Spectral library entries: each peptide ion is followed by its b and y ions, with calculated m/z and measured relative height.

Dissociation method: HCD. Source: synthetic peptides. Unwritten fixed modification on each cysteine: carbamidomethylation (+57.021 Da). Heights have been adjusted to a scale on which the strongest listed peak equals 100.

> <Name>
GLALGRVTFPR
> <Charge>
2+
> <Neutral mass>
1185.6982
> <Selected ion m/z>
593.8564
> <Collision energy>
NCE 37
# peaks
171.1128 [97] [b2]
175.1190 [47] [y1]
242.1499 [100] [b3]
272.1717 [33] [y2]
310.1818 [8] [y5(2+)]
355.2340 [4] [b4]
388.2323 [4] [y6(2+)]
412.2554 [2] [b5]
416.7430 [6] [y7(2+)]
419.2401 [16] [y3]
473.2851 [9] [y8(2+)]
508.8036 [12] [y9(2+)]
520.2878 [29] [y4]
565.3456 [5] [y10(2+)]
568.3566 [18] [b6]
619.3562 [41] [y5]
667.4250 [5] [b7]
768.4727 [22] [b8]
832.4788 [5] [y7]
915.5411 [42] [b9]
945.5629 [3] [y8]
1012.5938 [10] [b10]
1016.6000 [1] [y9]

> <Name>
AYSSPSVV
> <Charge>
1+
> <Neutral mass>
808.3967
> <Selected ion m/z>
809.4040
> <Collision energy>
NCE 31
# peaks
217.1547 [15] [y2]
235.1077 [29] [b2]
304.1867 [10] [y3]
322.1397 [8] [b3]
401.2395 [100] [y4]
409.1718 [6] [b4]
488.2715 [12] [y5]
593.2566 [4] [b6]

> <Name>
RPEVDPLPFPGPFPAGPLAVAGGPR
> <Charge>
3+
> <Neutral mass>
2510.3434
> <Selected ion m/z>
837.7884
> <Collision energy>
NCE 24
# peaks
386.2146 [2] [y4]
404.2216 [1] [b7(2+)]
419.2507 [3] [y9(2+)]
447.7614 [2] [y10(2+)]
452.7480 [6] [b8(2+)]
457.2518 [3] [y5]
526.2822 [2] [b9(2+)]
531.8063 [31] [y12(2+)]
556.3202 [2] [y6]
574.8086 [2] [b10(2+)]
597.2991 [6] [b5]
603.3193 [4] [b11(2+)]
627.3573 [2] [y7]
651.8457 [2] [b12(2+)]
653.8669 [11] [y14(2+)]
694.3519 [1] [b6]
725.3799 [7] [b13(2+)]
730.9041 [100] [y16(2+)]
773.9062 [2] [b14(2+)]
807.4359 [23] [b7]
809.4248 [4] [b15(2+)]
837.4941 [9] [y9]
837.9355 [5] [b16(2+)]
852.9647 [14] [y18(2+)]
894.5156 [9] [y10]
958.0331 [1] [y20(2+)]
965.5527 [4] [y11]
978.5225 [1] [b19(2+)]
1051.5571 [53] [b9]
1062.6055 [30] [y12]
1205.6313 [10] [b11]
1209.6738 [2] [y13]
1306.7267 [4] [y14]
1363.7480 [4] [y15]
1449.7526 [8] [b13]
1460.8009 [5] [y16]

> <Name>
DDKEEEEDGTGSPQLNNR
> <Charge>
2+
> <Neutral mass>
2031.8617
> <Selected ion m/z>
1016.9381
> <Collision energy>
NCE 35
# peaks
175.1190 [17] [y1]
231.0612 [5] [b2]
289.1619 [12] [y2]
359.1561 [10] [b3]
403.2048 [20] [y3]
488.1987 [37] [b4]
516.2889 [14] [y4]
617.2413 [21] [b5]
741.4002 [71] [y6]
746.2839 [12] [b6]
828.4323 [18] [y7]
875.3265 [5] [b7]
885.4537 [43] [y8]
901.9112 [7] [y16(2+)]
986.5014 [19] [y9]
990.3535 [6] [b8]
1043.5228 [100] [y10]
1158.5498 [45] [y11]
1287.5924 [38] [y12]
1416.6350 [25] [y13]
1545.6776 [21] [y14]
1674.7202 [12] [y15]

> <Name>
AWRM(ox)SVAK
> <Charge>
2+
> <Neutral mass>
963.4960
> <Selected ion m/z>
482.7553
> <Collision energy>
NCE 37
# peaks
147.1128 [100] [y1]
218.1499 [55] [y2]
258.1237 [11] [b2]
317.2183 [5] [y3]
324.6497 [2] [b5(2+)]
404.2504 [3] [y4]
414.2248 [17] [b3]
447.2367 [2] [y7(2+)]
551.2858 [3] [y5]
561.2602 [5] [b4]
648.2922 [35] [b5]
707.3868 [2] [y6]
747.3607 [25] [b6]
818.3978 [16] [b7]

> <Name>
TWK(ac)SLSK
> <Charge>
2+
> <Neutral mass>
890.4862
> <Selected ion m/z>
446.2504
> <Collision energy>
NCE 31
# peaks
147.1128 [9] [y1]
234.1448 [21] [y2]
288.1343 [16] [b2]
347.2289 [11] [y3]
395.7265 [11] [y6(2+)]
434.2609 [30] [y4]
545.2719 [2] [b4]
604.3665 [100] [y5]
790.4457 [18] [y6]

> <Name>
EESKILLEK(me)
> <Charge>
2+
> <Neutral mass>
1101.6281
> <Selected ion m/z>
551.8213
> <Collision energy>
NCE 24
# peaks
161.1284 [28] [y1]
259.0925 [23] [b2]
290.1711 [13] [y2]
346.1245 [3] [b3]
403.2551 [15] [y3]
422.7787 [100] [y7(2+)]
487.3000 [24] [y8(2+)]
516.3392 [37] [y4]
587.3035 [10] [b5]
629.4232 [52] [y5]
757.5182 [14] [y6]
813.4716 [3] [b7]
844.5502 [63] [y7]
942.5142 [13] [b8]

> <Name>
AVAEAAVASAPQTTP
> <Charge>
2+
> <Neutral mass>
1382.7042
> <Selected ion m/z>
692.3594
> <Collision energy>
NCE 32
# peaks
116.0706 [100] [y1]
171.1128 [40] [b2]
217.1183 [36] [y2]
242.1499 [42] [b3]
318.1660 [2] [y3]
371.1925 [33] [b4]
442.2296 [55] [b5]
446.2245 [2] [y4]
513.2667 [92] [b6]
543.2773 [33] [y5]
612.3351 [44] [b7]
614.3144 [6] [y6]
683.3723 [24] [b8]
770.4043 [9] [b9]
772.3835 [2] [y8]
841.4414 [5] [b10]

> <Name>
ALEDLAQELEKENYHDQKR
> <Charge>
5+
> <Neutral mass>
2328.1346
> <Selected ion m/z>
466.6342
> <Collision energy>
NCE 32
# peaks
175.1190 [75] [y1]
185.1284 [83] [b2]
216.1399 [10] [y3(2+)]
303.2139 [12] [y2]
314.1711 [10] [b3]
342.1828 [15] [y5(2+)]
406.5389 [7] [y9(3+)]
423.7145 [8] [y6(2+)]
429.1980 [100] [b4]
431.2725 [56] [y3]
480.7359 [10] [y7(2+)]
487.2478 [41] [y11(3+)]
530.2620 [12] [y12(3+)]
542.2820 [37] [b5]
545.2573 [49] [y8(2+)]
546.2994 [78] [y4]
596.6272 [14] [y14(3+)]
609.3047 [95] [y9(2+)]
673.8260 [49] [y10(2+)]
683.3583 [63] [y5]
730.3680 [34] [y11(2+)]
794.8893 [37] [y12(2+)]
846.4217 [12] [y6]
960.4646 [10] [y7]
1089.5072 [12] [y8]